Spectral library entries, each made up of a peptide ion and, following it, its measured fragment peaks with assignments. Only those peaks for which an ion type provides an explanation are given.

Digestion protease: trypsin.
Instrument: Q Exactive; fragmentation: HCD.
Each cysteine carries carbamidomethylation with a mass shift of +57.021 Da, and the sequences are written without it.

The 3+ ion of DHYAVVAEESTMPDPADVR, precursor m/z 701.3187
161.092 47 int. ST-CO
169.097 80 int. PA
175.119 58 y(1)
185.092 37 int. PD-CO
189.087 53 int. ST
201.087 55 int. AE
213.087 65 int. PD
217.083 38 int. ES
253.093 55 b(2)
259.092 50 int. EE
274.187 296 y(2)
279.157 34 y(5)++
330.130 49 int. AEE
385.195 122 y(7)++
416.158 50 b(3)
443.207 67 b(8)++
450.715 50 y(8)++
487.189 81 b(4)
496.201 38 int. PDPAD
507.729 62 b(9)++
542.240 42 b(10)-H2O++
557.304 788 y(5)
586.261 206 b(5)
592.765 67 b(11)-H2O++
672.328 52 y(6)
685.329 311 b(6)
756.367 236 b(7)
769.383 999 y(7)
885.402 224 b(8)
900.421 108 y(8)
1001.473 54 y(9)
1014.449 129 b(9)
1083.471 88 b(10)-H2O
1088.510 74 y(10)
1184.522 98 b(11)-H2O
How sure: 0.99

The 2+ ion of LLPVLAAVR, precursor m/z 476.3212
70.066 542 imm(P)
72.081 263 imm(V)
86.097 945 imm(L/I)
143.118 57 int. AV-CO
158.092 15 y(1)-NH3
169.133 567 int. PV-CO
171.112 14 int. AV
175.119 164 y(1)
197.128 470 int. PV
199.180 482 a(2)
227.175 150 b(2)
310.212 94 int. LPV
345.225 61 y(3)
363.236 999 y(7)++
381.249 15 int. PVLA
399.236 29 y(4)-NH3
416.261 216 y(4)
529.345 812 y(5)
628.413 195 y(6)
725.466 640 y(7)
How sure: 0.99

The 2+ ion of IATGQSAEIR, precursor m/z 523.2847
74.061 161 imm(T)
84.045 109 imm(E-H2O)
86.097 999 imm(L/I)
101.071 235 imm(Q)
141.066 112 int. TG-H2O
157.133 533 a(2)
159.076 465 int. TG
173.091 80 int. AT
175.119 237 y(1)
185.128 672 b(2)
212.102 72 int. ATG-H2O
230.113 157 int. ATG
286.175 73 b(3)
287.135 153 int. TGQ
288.204 144 y(2)
343.187 65 y(6)-H2O++
352.190 57 y(6)++
417.250 67 y(3)
422.218 156 y(8)-H2O++
431.225 119 y(8)++
457.738 265 y(9)-H2O++
488.283 116 y(4)
514.278 426 precursor-H2O++
575.314 450 y(5)
703.372 134 y(6)
760.393 436 y(7)
861.441 741 y(8)
932.478 234 y(9)
How sure: 0.99